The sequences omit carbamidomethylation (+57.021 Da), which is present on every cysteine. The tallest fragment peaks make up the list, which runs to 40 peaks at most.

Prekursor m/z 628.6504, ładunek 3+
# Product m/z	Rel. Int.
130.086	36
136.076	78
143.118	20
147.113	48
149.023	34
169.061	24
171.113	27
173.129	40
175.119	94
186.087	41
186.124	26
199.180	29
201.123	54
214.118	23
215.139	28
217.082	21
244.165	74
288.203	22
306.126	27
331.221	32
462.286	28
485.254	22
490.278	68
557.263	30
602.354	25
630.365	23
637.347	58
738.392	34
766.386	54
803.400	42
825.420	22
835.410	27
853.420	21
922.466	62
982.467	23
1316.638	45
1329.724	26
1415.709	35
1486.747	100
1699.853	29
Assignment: RGYIFESETDTEVIPK
Estimated probability: 0.90
Also possible: none close
Theoretical neutral mass: 1882.9313 Da
From protein: glutamine--fructose-6-phosphate transaminase (isomerizing) (A0A3Q0KML9)
Location: 147-162
Species: Schistosoma mansoni
Precursor neutral mass: 1882.929 Da
Ions assigned:
130.086 y1-NH3
136.076 imm(Y)
147.113 y1
244.165 y2
462.286 a4
490.278 b4
637.347 b5
738.392 a6
766.386 b6
825.420 a7
835.410 b7-H2O
853.420 b7
982.467 b8

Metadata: Sample source (organism): Schistosoma mansoni. Sample details: material: male head; time: adult, 45 days after mouse infection; sex: male. The protease used was trypsin.